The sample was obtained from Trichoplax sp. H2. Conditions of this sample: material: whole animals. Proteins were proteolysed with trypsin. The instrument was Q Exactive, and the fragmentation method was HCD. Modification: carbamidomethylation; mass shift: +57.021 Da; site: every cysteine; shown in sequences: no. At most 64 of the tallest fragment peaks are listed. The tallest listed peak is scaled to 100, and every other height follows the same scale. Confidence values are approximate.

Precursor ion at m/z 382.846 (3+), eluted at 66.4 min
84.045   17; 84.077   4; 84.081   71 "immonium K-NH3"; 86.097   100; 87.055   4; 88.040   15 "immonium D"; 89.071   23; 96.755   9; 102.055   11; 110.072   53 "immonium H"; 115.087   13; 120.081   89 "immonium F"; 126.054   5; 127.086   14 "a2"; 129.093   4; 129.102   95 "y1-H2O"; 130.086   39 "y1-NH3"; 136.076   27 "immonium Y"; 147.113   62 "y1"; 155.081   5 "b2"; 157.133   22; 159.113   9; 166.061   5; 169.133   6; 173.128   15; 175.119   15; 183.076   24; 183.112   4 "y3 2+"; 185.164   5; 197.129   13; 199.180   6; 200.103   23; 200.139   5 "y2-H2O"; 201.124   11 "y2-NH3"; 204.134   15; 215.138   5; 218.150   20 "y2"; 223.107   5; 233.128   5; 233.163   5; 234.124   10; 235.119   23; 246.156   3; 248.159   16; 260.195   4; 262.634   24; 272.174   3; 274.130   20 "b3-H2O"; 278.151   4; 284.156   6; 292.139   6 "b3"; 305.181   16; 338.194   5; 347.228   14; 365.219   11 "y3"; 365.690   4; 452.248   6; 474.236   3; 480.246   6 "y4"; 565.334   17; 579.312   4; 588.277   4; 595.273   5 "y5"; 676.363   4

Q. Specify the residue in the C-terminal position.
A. Residue: lysine (K).

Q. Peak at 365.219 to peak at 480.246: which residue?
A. Gap of 115.027 observed, consistent with residue mass 115.027 for aspartate (D).

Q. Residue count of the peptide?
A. 10 residues long.

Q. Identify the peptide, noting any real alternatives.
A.
- GPHPYDDFAK: 99%